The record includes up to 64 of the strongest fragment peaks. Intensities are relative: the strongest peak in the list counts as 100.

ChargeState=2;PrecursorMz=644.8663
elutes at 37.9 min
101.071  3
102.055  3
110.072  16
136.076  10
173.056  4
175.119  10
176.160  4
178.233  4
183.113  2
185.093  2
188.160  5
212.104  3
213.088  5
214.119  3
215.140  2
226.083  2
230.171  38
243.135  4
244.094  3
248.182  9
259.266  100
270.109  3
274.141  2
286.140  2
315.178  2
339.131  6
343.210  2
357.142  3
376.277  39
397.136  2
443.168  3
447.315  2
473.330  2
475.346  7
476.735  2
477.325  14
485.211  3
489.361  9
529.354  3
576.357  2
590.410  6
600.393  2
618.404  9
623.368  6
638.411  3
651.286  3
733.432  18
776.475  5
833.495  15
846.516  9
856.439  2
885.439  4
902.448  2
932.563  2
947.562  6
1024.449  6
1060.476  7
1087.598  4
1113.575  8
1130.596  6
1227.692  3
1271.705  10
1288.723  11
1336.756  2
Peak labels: immonium Q (101.071), immonium E (102.055), b2 (214.119), tag ion (230.171), y1 (376.277), y2 (489.361), y3-H2O (600.393), y3 (618.404), y4 (733.432), y5 (846.516), y6 (947.562)
Possible identities:
  VNQTIDELK(tmt): 0.99
Theoretical neutral mass: 1287.7237 Da
Precursor error: -4.4 ppm
Bond coverage: 7 of 8
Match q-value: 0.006
Source protein: Uncharacterized oxidoreductase YvaG (yvaG, O32229)
Position in protein: 44-52
Protein's organism: Bacillus subtilis

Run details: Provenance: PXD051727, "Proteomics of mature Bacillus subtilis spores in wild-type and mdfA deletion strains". Species of origin: Bacillus subtilis PY79. Conditions of this sample: strain: PY79; material: mature spores; extract: high pH reversed-phase peptide fraction; fraction: 1. Enzyme: trypsin. The experiment used Orbitrap Fusion as its mass spectrometer.